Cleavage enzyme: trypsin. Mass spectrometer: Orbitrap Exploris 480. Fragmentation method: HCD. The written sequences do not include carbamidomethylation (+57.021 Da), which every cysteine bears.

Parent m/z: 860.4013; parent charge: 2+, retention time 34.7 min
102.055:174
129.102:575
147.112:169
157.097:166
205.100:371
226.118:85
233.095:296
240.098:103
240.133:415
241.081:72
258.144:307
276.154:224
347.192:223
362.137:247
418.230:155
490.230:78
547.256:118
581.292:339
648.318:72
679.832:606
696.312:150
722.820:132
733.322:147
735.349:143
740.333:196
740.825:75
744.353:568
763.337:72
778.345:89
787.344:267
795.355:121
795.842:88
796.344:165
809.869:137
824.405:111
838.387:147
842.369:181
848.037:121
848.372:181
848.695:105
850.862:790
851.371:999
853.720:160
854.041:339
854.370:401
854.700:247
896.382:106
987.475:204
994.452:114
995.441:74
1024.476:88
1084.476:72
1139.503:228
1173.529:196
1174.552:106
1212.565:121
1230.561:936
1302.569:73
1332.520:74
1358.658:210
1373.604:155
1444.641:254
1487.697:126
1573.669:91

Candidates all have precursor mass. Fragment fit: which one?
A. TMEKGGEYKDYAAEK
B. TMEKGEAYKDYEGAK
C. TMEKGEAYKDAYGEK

It's A: TMEKGGEYKDYAAEK.

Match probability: 99%
Peak assignments: y1 at 147.112; y2 at 276.154; y3 at 347.192; y4 at 418.230; y5 at 581.292; y6 at 696.312; y7 at 824.405; y8 at 987.475; y10 at 1173.529; y11 at 1230.561; y12 at 1358.658; y12++ at 679.832; y13 at 1487.697; y13++ at 744.353; y14++ at 809.869; b2 at 233.095; b3 at 362.137; b4 at 490.230; b5 at 547.256; b7 at 733.322; b8 at 896.382; b9 at 1024.476; b10 at 1139.503; b11 at 1302.569; b12 at 1373.604; b13 at 1444.641; b13++ at 722.820; b14 at 1573.669; b14++ at 787.344; y1-H2O at 129.102; y2-H2O at 258.144; y11-H2O at 1212.565; y13-H2O++ at 735.349; b14-H2O++ at 778.345; a2 at 205.100; E immonium at 102.055